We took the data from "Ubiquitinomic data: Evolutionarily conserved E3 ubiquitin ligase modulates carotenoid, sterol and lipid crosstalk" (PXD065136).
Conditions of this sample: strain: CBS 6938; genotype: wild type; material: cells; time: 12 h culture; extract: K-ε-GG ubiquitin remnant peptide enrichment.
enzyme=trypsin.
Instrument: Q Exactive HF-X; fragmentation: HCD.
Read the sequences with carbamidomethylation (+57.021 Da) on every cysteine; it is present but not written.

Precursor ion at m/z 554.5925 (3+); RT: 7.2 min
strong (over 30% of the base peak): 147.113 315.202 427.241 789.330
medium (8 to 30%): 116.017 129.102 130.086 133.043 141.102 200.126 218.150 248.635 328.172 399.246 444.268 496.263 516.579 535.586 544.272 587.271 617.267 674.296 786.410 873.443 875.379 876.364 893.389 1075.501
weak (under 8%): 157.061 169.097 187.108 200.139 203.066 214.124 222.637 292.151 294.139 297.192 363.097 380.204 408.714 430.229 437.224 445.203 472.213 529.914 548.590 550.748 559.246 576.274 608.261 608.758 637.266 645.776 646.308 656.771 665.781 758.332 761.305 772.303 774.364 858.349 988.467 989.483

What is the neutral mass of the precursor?
The m/z less the proton mass (1.00728), all multiplied by 3, is 1660.756 Da.

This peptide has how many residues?
14 amino acid residues.

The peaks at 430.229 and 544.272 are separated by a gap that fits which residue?
The difference is 114.043, which corresponds to asparagine (N), residue mass 114.043.

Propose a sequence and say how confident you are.
1. RGNVCSDSK[GG]NDPAK 99%

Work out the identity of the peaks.
129.102 y(1)-H2O | 130.086 y(1)-NH3 | 133.043 immonium C(cam) | 141.102 internal PA-CO | 147.113 y(1) | 169.097 internal PA | 200.139 y(2)-H2O | 203.066 internal SD | 214.124 b(4)++ | 218.150 y(2) | 294.139 b(5)++ | 297.192 y(3)-H2O | 315.202 y(3) | 328.172 b(3) | 363.097 internal CSD | 399.246 a(4) | 427.241 b(4) | 430.229 y(4) | 437.224 y(7)++ | 445.203 internal DSK[GG] | 472.213 internal K[GG]ND | 544.272 y(5) | 548.590 precursor-H2O+++ | 550.748 b(9)-H2O++ | 559.246 internal DSK[GG]N | 587.271 b(5) | 608.261 b(10)-NH3++ | 608.758 b(10)-NH3++ iso1 | 646.308 a(6) | 665.781 b(11)-NH3++ | 674.296 b(6) | 758.332 b(13)++ | 772.303 b(7)-NH3 | 786.410 y(6) | 789.330 b(7) | 858.349 b(8)-H2O | 873.443 y(7) | 876.364 b(8) | 988.467 y(8) | 1075.501 y(9)

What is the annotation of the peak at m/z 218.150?
For m/z 218.150, the assignment is y(2): the last 2 residues (AK), charge 1+.

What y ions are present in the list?
y1, y2, y3, y4, y5, y6, y7, y8 and y9.

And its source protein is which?
Translation elongation factor 1a (A0A0F7SHI4), residues 377 to 390 (shared; other genes: 2).